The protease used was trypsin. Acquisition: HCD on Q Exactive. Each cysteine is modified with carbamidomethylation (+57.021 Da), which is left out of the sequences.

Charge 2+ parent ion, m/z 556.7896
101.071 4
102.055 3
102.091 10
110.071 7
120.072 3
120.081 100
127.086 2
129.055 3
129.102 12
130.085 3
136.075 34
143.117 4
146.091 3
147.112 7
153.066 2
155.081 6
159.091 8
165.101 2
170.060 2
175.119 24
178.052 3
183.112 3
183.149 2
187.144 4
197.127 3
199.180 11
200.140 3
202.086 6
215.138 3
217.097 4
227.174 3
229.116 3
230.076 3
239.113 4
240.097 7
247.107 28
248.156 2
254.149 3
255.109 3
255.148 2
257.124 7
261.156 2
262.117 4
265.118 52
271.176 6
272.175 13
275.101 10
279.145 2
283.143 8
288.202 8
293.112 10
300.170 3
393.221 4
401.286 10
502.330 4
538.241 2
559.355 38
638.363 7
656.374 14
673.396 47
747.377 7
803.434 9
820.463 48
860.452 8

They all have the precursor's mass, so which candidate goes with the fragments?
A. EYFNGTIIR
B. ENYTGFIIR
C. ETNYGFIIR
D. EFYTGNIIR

A, i.e. EYFNGTIIR. Matches among the b and y ions: 8 for A, 3 for B, 3 for C and 4 for D.

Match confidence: 0.99
Peaks accounted for: 102.055 = a1; 120.081 = immonium F; 136.075 = immonium Y; 175.119 = y1; 187.144 = internal TI-CO; 197.127 = internal TI-H2O; 199.180 = internal II-CO; 215.138 = internal TI; 227.174 = internal II; 262.117 = internal FN; 265.118 = a2; 271.176 = y2-NH3; 275.101 = b2-H2O; 288.202 = y2; 293.112 = b2; 401.286 = y3; 502.330 = y4; 559.355 = y5; 656.374 = y6-NH3; 673.396 = y6; 803.434 = y7-NH3; 820.463 = y7